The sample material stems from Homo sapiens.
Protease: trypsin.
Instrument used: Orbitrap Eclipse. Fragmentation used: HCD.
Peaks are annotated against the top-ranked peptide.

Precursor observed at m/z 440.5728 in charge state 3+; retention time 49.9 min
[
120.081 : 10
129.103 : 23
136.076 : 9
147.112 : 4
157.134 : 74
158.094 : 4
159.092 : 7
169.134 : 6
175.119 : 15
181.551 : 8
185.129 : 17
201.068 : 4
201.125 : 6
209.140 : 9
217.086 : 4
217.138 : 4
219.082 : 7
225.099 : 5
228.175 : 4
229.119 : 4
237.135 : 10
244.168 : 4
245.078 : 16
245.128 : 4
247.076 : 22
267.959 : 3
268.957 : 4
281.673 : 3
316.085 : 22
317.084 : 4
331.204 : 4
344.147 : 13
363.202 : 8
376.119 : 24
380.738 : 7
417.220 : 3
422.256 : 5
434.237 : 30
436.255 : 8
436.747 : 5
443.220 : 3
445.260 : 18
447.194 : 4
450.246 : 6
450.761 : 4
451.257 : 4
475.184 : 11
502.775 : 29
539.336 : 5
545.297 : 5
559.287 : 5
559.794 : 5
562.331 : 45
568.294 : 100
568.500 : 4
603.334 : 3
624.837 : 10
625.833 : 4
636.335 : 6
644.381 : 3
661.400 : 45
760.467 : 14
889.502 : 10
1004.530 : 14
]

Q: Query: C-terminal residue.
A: Arginine (R).

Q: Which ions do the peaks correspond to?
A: y1 +R = 175.119; y3 +TS = 363.202; y4 +A = 434.237; y5 +K = 562.331; y5++ = 281.673; y6 +V = 661.400; y6++ = 331.204; y7 +V = 760.467; y7++ = 380.738; y8++ +E = 445.260; y9 +D = 1004.530; y9++ = 502.775; y10++ +M = 568.294; y11++ +L = 624.837; b2 +AL = 185.129; y1-NH3 = 158.094; y2-NH3 = 245.128; y6-NH3 = 644.381; y8-H2O++ = 436.255; y8-NH3++ = 436.747; y10-H2O++ = 559.287; a2 = 157.134; int(EV-CO) = 201.125; int(MD-CO) = 219.082; int(EV) = 229.119; int(DE) = 245.078; int(MD) = 247.076; int(DEV) = 344.147; int(MDE) = 376.119; int(MDEV) = 475.184

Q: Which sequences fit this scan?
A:
- ALMDEVVKATSR: confident, 99%

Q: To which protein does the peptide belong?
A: Phosphoglycerate kinase 1 (PGK1, P00558), residues 354 to 365.

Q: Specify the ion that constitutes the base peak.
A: m/z 568.294 is due to y10++, that is, the last 10 residues (MDEVVKATSR), charge 2+.

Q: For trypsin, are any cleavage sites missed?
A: 1 (after K8).